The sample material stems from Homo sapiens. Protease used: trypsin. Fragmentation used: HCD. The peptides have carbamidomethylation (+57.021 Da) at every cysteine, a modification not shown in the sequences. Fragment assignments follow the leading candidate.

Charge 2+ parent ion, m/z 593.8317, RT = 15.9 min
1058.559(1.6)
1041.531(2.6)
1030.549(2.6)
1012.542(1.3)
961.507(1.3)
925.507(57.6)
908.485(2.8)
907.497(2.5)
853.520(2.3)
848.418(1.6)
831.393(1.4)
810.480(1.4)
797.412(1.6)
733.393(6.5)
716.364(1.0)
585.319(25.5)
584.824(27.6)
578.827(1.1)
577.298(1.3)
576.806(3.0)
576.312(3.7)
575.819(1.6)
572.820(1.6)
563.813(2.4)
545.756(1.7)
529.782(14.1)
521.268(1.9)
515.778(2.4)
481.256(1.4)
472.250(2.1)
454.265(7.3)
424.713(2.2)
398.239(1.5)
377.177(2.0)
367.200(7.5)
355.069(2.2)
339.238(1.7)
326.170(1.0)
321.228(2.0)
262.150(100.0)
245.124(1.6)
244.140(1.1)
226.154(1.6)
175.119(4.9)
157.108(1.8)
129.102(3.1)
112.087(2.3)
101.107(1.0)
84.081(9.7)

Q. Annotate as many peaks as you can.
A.
ion	m/z
y(1)	175.119
y(2)	262.150
y(3)	377.177
y(6)	733.393
y(6)^2	367.200
y(7)	848.418
y(7)^2	424.713
y(8)	961.507
y(8)^2	481.256
y(9)	1058.559
y(9)^2	529.782
b(2)	226.154
b(3)	339.238
b(4)	454.265
b(7)	810.480
b(8)	925.507
b(9)	1012.542
y(1)-H2O	157.108
y(2)-H2O	244.140
y(2)-NH3	245.124
y(6)-NH3	716.364
y(7)-NH3	831.393
y(8)-H2O^2	472.250
y(9)-NH3	1041.531
y(9)-NH3^2	521.268
b(3)-H2O	321.228
b(8)-H2O	907.497
b(8)-NH3	908.485
a(1)	101.107
p-H2O^2	584.824
p-NH3^2	585.319
int. PID	326.170
K-NH3 immonium	84.081
R-NH3 immonium	112.087

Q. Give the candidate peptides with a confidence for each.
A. KPIDSLRDSR 98%

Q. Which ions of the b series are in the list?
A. b2, b3, b4, b7, b8 and b9.

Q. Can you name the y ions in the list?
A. y1, y2, y3, y6, y7, y8 and y9.

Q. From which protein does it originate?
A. Serine/arginine repetitive matrix protein 2 (SRRM2, Q9UQ35), residues 2680 to 2689.